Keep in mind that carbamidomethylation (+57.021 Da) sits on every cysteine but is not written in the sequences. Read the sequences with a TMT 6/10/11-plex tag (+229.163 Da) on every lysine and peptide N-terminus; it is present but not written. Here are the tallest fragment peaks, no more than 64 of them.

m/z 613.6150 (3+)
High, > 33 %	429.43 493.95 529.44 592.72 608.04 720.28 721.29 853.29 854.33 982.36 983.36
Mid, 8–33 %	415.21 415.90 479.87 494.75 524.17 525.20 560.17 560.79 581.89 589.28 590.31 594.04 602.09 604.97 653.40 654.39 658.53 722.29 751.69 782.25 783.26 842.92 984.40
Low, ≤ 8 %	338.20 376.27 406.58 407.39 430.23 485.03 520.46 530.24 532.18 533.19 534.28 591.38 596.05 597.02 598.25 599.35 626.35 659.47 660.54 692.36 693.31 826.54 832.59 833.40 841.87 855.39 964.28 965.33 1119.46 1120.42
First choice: ASSNMHEAEEWYR (prob. 0.99)
Molecular formula: C76[13C]4H116N21[15N]O26S | Calculated mass: 1837.8256 Da | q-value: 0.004 | From protein: Glial fibrillary acidic protein (GFAP, P14136) | Protein positions: 246-258 | Measured neutral mass: 1837.823 Da | Residues whose order the peaks leave open: A1-N4, Y12-R13
Ion assignments: 493.95 b7++, 720.28 b5, 429.43 b6++, 853.29 y6, 721.29 b5 isotope, 982.36 y7, 529.44 b8++, 658.53 b10++, 594.04 b9++, 589.28 b4, 653.40 y4, 782.25 y5, 560.17 y8++, 524.17 y3, 751.69 b11++, 590.31 b4 isotope, 1119.46 y8, 338.20 y2

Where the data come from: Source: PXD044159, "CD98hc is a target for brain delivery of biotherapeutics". Sample origin: Homo sapiens. For digestion, trypsin was used. The instrument was Orbitrap Fusion, and the fragmentation method was CID. Fragment tolerance: 0.5 m/z.